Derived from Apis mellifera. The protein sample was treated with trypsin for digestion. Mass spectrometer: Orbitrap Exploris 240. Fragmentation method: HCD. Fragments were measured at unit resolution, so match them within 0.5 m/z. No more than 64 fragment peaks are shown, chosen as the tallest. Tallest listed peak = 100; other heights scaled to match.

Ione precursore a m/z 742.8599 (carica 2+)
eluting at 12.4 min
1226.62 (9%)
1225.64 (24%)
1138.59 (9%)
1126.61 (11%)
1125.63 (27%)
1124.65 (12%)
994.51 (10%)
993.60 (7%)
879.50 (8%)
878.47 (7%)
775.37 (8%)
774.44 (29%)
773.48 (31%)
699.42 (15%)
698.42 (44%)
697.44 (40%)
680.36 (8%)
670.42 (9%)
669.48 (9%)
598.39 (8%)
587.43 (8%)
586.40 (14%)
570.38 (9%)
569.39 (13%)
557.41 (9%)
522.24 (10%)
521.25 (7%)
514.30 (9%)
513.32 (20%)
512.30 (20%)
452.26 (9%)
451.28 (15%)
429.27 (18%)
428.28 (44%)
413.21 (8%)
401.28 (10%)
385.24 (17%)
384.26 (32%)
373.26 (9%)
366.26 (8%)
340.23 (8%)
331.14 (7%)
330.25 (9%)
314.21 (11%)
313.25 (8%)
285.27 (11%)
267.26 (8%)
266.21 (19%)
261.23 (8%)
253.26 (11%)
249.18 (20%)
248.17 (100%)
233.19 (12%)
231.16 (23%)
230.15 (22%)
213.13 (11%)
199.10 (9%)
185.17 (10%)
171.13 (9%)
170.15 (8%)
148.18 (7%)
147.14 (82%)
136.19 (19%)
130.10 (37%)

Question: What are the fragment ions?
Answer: {"y1-NH3": 130.10, "y1": 147.14, "y2-H2O or b2-NH3": 230.15, "y2-NH3": 231.16, "y2": 248.17, "b6-H2O++": 340.23, "b3-H2O": 366.26, "b3": 384.26, "b4": 512.30, "b5": 569.39, "b6-NH3": 680.36, "b6": 697.44, "b8-NH3": 878.47, "b10": 1124.65}

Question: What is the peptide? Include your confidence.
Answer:
* VFHQGQPTNDITQ (0.99)

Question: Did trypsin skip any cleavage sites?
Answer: Missed sites: 0.

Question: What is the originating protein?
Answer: Hexamerin 110 (Hex110, A0A7M6UMR7), residues 998 to 1010.

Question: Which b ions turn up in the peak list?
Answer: b3, b4, b5, b6 and b10.